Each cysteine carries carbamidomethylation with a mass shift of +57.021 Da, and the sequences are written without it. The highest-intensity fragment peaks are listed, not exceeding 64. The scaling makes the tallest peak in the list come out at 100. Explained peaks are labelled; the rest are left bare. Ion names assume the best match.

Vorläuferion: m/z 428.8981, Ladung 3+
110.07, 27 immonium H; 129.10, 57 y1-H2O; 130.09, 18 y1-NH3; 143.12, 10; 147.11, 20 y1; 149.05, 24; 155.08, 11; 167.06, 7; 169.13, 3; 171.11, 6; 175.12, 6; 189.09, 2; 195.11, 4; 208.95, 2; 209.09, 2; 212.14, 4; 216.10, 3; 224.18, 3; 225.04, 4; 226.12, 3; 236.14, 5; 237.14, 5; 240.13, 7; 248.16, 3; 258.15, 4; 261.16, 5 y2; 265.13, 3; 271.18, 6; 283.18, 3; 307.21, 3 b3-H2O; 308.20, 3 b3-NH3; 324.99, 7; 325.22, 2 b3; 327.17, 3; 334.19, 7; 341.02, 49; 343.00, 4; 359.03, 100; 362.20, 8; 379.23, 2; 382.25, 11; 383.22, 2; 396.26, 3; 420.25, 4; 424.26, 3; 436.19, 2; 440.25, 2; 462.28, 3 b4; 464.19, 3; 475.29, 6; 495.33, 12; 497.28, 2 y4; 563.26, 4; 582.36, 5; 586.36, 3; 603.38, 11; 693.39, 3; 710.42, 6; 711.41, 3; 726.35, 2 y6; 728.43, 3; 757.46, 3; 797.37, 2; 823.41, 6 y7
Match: KPVHPNDHVNK
Estimated confidence: firm
Runners-up: none
Elemental formula: C56H89N19O16 | Theoretical neutral mass: 1283.6735 Da | Intensity explained: 27% | Backbone bonds with an ion: 6 of 10 | Protein: Fumarate hydratase, mitochondrial (Fh, P97807) | Stretches of unproven order: K1-V3, N6-D7, H8-V9

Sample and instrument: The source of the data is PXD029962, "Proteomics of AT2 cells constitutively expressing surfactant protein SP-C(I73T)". Sample from Mus musculus. The digesting enzyme was trypsin. Instrument = Q Exactive HF; fragmentation = HCD.